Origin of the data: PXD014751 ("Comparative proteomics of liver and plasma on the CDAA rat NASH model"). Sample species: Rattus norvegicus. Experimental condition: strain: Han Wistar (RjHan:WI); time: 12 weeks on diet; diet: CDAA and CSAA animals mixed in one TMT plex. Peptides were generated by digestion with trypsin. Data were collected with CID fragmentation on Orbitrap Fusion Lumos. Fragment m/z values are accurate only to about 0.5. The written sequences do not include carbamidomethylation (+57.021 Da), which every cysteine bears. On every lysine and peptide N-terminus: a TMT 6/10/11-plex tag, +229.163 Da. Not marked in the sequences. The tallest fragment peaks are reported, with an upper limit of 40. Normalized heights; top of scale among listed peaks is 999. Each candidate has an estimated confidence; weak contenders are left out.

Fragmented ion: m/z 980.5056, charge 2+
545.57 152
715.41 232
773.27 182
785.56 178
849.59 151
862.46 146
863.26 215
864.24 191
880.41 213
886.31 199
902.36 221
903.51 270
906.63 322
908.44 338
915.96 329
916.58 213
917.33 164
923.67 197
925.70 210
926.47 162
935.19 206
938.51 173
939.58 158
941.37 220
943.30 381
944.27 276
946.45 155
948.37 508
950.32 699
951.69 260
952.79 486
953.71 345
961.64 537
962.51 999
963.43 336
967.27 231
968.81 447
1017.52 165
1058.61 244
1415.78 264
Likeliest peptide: EGEAVEVDEETAAILR
Reliability: strong, 90%
Calculated monoisotopic mass: 1959.0000 Da; Precursor mass error: -1.7 ppm; Cleavages seen: 4 of 15; Order taken from the database: E1-E3, A4-V5, E6-V7, E9-R16
Matched peaks: [(715.41, "b5"), (773.27, "y7 or y14^2+"), (902.36, "y8"), (925.70, "b7-H2O"), (943.30, "b7"), (944.27, "b7 iso1"), (1017.52, "y9"), (1058.61, "b8"), (1415.78, "y13")]